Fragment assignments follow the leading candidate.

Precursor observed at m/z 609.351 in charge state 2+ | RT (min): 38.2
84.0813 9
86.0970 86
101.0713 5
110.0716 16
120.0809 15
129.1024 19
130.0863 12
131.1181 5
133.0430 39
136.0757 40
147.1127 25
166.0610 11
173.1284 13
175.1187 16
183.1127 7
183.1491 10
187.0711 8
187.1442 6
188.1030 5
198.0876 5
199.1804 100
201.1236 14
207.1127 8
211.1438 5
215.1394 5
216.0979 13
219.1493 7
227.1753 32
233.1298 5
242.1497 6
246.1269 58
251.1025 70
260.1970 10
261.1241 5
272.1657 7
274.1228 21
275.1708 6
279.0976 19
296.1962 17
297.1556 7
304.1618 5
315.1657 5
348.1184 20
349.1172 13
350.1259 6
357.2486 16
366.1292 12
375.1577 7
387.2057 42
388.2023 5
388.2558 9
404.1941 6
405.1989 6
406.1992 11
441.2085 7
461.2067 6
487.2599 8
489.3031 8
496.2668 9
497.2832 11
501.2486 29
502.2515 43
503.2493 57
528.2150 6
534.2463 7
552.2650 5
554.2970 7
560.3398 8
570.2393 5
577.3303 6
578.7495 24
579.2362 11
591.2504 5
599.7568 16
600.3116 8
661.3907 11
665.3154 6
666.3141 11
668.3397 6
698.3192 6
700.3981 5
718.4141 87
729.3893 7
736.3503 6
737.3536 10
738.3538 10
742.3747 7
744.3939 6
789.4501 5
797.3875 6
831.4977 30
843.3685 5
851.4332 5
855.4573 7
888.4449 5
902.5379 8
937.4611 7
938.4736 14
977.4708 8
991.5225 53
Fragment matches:
- y1+, 147.1127
- y2+, 260.1970
- y4+, 388.2558
- y5+, 489.3031
- y6+, 560.3398
- y7+, 661.3907
- y8+, 718.4141
- y9+, 831.4977
- y10+, 991.5225
- y10++, 496.2668
- b2+, 227.1753
- b3+, 387.2057
- b7+, 729.3893
- y1-H2O+, 129.1024
- y1-NH3+, 130.0863
- y8-H2O+, 700.3981
- y10-H2O++, 487.2599
- a2+, 199.1804
- internal GAI, 242.1497
- immonium K-NH3, 84.0813
- immonium L/I, 86.0970
- immonium C(cam), 133.0430
Shortlist: {"LIC(cam)IGTATGAIK": "99%"}
Modified residues: carbamidomethylation on C3
Chemical formula: C53H96N14O16S
Calculated mass: 1216.6849 Da
Intensity explained: 40%
Backbone bonds with an ion: 9 of 11
Protein's organism: Psylliodes chrysocephalus

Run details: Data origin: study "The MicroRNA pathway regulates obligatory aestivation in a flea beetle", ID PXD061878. The sample was sourced from Psylliodes chrysocephalus. Sample details: material: whole body, adult females (pool of 4). For digestion, trypsin was used. Fragmentation was carried out by HCD, with Q Exactive as the instrument.